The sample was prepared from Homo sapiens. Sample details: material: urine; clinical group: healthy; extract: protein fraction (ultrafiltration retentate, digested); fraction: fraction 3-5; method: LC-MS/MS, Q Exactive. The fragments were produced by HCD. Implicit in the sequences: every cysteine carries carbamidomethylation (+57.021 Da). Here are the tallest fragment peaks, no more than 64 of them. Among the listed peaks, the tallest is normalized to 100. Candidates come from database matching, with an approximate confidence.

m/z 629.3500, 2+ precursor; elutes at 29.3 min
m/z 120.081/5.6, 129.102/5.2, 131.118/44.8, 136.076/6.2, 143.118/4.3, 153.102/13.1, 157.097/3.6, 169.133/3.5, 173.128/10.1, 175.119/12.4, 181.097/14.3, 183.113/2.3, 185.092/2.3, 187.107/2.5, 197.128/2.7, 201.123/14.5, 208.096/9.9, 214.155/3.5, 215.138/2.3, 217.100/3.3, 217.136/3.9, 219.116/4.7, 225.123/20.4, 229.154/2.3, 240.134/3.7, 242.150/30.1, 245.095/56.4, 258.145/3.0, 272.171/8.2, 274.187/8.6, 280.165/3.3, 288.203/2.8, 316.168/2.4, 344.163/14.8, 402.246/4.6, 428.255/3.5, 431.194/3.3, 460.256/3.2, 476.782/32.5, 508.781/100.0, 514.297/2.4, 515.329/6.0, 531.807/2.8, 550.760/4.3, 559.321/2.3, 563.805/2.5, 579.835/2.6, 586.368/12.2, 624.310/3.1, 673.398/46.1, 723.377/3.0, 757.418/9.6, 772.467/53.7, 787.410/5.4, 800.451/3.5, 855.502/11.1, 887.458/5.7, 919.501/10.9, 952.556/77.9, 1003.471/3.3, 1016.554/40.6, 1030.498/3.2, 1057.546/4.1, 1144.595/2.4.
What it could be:
* LQPM(ox)VSALNIR (confidence 90%)
PTMs: oxidation on M4
Protein match: Uromodulin (UMOD, P07911)
Protein's organism: Homo sapiens
Measured neutral mass: 1256.685 Da
Residues whose order the peaks leave open: L1-Q2
Assignments: 175.12 = y1 | 187.11 = internal VS | 214.16 = a2 | 217.10 = internal PM(ox)-CO | 225.12 = b2-NH3 | 240.13 = internal VSA-H2O | 242.15 = b2 | 245.10 = internal PM(ox) | 258.15 = internal VSA | 288.20 = y2 | 344.16 = internal PM(ox)V | 402.25 = y3 | 428.26 = y8-CH4SO(2+) | 431.19 = internal PM(ox)VS | 460.26 = y8(2+) | 476.78 = y9-CH4SO(2+) | 508.78 = y9(2+) | 515.33 = y4 | 563.81 = y10-H2O(2+) | 586.37 = y5 | 673.40 = y6 | 772.47 = y7 | 855.50 = y8-CH4SO | 919.50 = y8 | 952.56 = y9-CH4SO | 1016.55 = y9